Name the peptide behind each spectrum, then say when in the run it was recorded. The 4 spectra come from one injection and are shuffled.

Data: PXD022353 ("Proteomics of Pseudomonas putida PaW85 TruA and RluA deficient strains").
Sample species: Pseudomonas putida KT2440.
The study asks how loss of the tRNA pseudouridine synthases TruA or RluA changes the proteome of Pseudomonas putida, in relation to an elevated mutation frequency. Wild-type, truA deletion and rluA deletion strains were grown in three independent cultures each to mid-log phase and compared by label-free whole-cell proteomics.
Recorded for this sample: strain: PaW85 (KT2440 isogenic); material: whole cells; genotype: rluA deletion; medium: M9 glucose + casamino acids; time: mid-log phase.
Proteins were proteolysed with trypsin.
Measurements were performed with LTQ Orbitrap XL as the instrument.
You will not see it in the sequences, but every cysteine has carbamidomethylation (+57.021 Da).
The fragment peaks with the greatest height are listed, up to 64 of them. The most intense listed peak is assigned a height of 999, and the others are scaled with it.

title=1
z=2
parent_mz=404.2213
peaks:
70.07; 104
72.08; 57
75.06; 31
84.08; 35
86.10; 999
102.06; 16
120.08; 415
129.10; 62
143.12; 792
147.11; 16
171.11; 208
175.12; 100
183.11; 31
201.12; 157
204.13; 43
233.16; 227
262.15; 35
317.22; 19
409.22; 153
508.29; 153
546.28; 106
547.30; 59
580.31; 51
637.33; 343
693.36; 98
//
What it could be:
  GIEVFSR: 99%
Fragment matches: V immonium = 72.08; L/I immonium = 86.10; E immonium = 102.06; F immonium = 120.08; a2 = 143.12; b2 = 171.11; y1 = 175.12; y2 = 262.15; y3 = 409.22; y4 = 508.29; b5 = 546.28; y5 = 637.33
tR = 97.0 min

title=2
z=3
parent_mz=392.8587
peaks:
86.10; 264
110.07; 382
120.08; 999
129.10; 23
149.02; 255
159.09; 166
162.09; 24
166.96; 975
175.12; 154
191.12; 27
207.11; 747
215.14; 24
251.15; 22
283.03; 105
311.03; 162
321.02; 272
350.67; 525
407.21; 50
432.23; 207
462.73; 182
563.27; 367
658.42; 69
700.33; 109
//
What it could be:
  SFELHMAWR: 99%
Fragment matches: L/I immonium = 86.10; H immonium = 110.07; F immonium = 120.08; W immonium = 159.09; y1 = 175.12; a2 = 207.11; int LH = 251.15; y5²⁺ = 350.67; y6²⁺ = 407.21; y3 = 432.23; y7-H2O²⁺ = 462.73; y4 = 563.27; y5 = 700.33
tR = 150.6 min

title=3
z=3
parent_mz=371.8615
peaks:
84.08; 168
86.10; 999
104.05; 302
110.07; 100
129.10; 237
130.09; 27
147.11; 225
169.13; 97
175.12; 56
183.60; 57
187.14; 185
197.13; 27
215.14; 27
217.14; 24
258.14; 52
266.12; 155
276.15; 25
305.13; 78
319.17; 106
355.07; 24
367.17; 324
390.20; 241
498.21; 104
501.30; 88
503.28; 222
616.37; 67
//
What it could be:
  HQTMLINEK: 99%
Fragment matches: K-NH3 immonium = 84.08; L/I immonium = 86.10; M immonium = 104.05; H immonium = 110.07; y1-H2O = 129.10; y1-NH3 = 130.09; y1 = 147.11; y2-H2O = 258.14; b2 = 266.12; y2 = 276.15; b3 = 367.17; y3 = 390.20; b4 = 498.21; y4 = 503.28; y5 = 616.37
tR = 53.1 min

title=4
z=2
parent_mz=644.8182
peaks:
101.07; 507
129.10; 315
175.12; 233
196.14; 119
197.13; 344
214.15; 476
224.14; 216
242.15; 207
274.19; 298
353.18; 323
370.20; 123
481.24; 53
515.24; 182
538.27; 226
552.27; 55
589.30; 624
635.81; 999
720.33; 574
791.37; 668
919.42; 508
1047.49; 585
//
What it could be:
  QLQQAMGEEVR: 99%
Fragment matches: a1 = 101.07; y1 = 175.12; a2 = 214.15; b2-H2O = 224.14; b2 = 242.15; y2 = 274.19; b3-NH3 = 353.18; b3 = 370.20; b4-NH3 = 481.24; y4-NH3 = 515.24; b5-NH3 = 552.27; y5 = 589.30; parent-H2O²⁺ = 635.81; y6 = 720.33; y7 = 791.37; y8 = 919.42; y9 = 1047.49
tR = 72.3 min